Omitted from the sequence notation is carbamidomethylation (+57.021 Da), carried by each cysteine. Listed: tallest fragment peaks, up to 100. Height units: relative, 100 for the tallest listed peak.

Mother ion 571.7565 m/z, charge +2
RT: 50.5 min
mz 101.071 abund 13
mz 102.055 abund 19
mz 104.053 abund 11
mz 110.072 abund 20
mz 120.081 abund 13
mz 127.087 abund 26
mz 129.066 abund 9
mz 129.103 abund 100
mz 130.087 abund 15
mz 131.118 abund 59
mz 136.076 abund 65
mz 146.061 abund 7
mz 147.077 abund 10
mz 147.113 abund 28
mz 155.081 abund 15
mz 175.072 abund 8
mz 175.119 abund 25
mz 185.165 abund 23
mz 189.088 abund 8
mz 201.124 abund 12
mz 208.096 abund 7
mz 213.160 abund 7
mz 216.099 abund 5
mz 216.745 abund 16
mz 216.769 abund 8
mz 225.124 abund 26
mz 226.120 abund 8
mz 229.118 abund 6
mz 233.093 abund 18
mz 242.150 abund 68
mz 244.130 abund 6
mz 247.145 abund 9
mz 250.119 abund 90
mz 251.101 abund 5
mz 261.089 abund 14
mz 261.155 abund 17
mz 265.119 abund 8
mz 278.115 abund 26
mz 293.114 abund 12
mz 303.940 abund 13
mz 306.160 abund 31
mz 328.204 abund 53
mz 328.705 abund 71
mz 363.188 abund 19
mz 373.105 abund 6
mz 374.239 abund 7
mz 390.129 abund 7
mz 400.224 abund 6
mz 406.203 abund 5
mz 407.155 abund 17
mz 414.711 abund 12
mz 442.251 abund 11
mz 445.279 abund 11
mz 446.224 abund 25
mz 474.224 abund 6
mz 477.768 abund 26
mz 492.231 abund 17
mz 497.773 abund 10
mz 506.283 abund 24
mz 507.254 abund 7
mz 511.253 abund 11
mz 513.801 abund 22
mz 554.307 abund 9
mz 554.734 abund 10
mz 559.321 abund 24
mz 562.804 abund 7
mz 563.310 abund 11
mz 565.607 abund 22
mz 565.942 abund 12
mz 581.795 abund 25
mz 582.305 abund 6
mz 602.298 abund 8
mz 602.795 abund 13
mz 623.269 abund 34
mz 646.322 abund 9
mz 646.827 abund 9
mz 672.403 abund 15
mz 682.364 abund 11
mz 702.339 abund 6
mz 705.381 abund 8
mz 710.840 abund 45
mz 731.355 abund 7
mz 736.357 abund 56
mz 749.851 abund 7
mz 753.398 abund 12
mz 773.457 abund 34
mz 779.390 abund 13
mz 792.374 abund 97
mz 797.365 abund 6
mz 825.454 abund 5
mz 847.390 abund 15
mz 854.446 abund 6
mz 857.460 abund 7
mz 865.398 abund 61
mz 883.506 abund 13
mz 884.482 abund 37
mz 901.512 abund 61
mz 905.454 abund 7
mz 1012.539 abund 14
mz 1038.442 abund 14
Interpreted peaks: 147.113 -> y1; 363.188 -> y3; 492.231 -> y4; 623.269 -> y5; 736.357 -> y6; 865.398 -> y7; 278.115 -> b2; 407.155 -> b3; 129.103 -> y1-H2O; 130.087 -> y1-NH3; 474.224 -> y4-H2O; 847.390 -> y7-H2O; 261.089 -> b2-NH3; 390.129 -> b3-NH3; 250.119 -> a2; 102.055 -> immonium E; 104.053 -> immonium M; 136.076 -> immonium Y
Rank 1: NYELMESEK [very high, 99%]
PTMs: none | Formula: C48H75N11O19S | Calculated mass: 1141.4961 Da | Bond coverage: 6 of 8 | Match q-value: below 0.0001 | Observed mass: 1141.498 Da | Residues whose order the peaks leave open: N1-Y2, S7-E8
Further peaks fit a co-eluting peptide: LQQTLNALNK [z=2] - 242.150 -> b2; 261.155 -> y2; 374.239 -> y3; 445.279 -> y4; 559.321 -> y5; 672.403 -> y6; 773.457 -> y7; 901.512 -> y8

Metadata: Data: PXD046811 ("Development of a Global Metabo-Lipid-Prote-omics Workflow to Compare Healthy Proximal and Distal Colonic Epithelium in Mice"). The sample was obtained from Mus musculus. Conditions of this sample: genotype: wild type; health: healthy. Protease for the digest: trypsin. Acquired on Q Exactive HF-X with HCD.